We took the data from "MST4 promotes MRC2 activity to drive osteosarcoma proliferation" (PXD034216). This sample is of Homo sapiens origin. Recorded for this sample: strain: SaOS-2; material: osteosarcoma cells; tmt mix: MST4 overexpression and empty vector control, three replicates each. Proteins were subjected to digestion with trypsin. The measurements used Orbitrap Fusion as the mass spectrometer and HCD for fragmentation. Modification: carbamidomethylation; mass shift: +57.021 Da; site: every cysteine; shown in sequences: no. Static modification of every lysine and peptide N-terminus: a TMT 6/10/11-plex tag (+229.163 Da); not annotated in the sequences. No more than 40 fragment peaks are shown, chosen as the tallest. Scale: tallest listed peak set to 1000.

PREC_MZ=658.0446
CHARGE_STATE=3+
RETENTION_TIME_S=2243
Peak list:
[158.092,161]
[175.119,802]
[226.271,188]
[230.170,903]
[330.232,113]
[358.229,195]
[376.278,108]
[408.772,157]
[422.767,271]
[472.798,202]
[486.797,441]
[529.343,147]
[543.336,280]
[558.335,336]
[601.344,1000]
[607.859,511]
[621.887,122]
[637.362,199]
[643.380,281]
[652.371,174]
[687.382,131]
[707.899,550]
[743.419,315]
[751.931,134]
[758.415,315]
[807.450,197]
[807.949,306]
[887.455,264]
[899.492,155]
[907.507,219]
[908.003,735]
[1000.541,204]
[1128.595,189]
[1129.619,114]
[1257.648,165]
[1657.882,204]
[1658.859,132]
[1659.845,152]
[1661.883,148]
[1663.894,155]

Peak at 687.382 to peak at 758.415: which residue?
Observed 71.033, residue mass 71.037, matched to alanine (A).

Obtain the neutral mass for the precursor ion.
Result 1971.112 Da; calc: (m/z − 1.00728) × 3.

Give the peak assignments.
  175.119 y1 +R
  558.335 y5
  687.382 y6 +E
  758.415 y7 +A
  887.455 y8 +E
  1000.541 y9 +L
  1128.595 y10 +Q
  1257.648 y11 +E
  807.949 y12++ +K
  358.229 b1 +Q
  422.767 b3++ +KE
  486.797 b4++ +Q
  543.336 b5++ +L
  607.859 b6++ +E
  643.380 b7++ +A
  707.899 b8++ +E
  743.419 b9++ +A
  807.450 b10++ +Q
  158.092 y1-NH3
  330.232 a1
  652.371 prec-NH3+++
  230.170 tag ion

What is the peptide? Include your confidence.
QKEQLEAEAQALR (99%)

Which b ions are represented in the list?
b1, b3, b4, b5, b6, b7, b8, b9 and b10.